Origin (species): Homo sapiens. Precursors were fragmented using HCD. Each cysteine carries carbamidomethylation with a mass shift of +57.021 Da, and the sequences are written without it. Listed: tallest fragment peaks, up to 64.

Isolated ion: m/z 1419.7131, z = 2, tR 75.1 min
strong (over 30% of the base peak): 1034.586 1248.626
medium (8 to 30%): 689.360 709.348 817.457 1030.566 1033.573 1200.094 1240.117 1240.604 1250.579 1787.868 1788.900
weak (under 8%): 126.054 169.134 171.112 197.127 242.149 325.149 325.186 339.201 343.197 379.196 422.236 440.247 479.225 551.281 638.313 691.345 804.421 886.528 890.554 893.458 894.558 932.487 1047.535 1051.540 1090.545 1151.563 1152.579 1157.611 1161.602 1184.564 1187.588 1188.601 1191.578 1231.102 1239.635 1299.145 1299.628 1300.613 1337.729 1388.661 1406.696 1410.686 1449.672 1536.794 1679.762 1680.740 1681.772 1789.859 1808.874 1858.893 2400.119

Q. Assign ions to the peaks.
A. y4+ (479.23) | y6+ +PL (689.36) | y7+ +K (817.46) | y8+ +D (932.49) | y10+ +SA (1090.55) | y11+ +A (1161.60) | y12+ +S (1248.63) | y14+ +NS (1449.67) | y18+ (1787.87) | y24++ (1151.56) | y25++ +P (1200.09) | y27++ +TP (1299.15) | b2+ +VA (171.11) | b3+ +A (242.15) | b4+ +T (343.20) | b5+ +P (440.25) | b10+ (893.46) | b12+ +SA (1051.54) | y25-NH3++ (1191.58) | y26-NH3++ (1240.12) | b4-H2O+ (325.19) | b5-H2O+ (422.24) | b9-H2O+ (804.42) | parent-H2O++ (1410.69) | internal PAAV (339.20) | internal PPPS (379.20) | internal PPPSTA (551.28)

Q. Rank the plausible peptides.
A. VAATPPPSTASAPAAVNSSASADKPLSNMK (99%)

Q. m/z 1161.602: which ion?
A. m/z 1161.602 is labelled y11+, which refers to the last 11 residues (ASADKPLSNMK), charge 1+.

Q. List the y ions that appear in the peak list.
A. y4, y6, y7, y8, y10, y11, y12, y14, y18, y24, y25 and y27.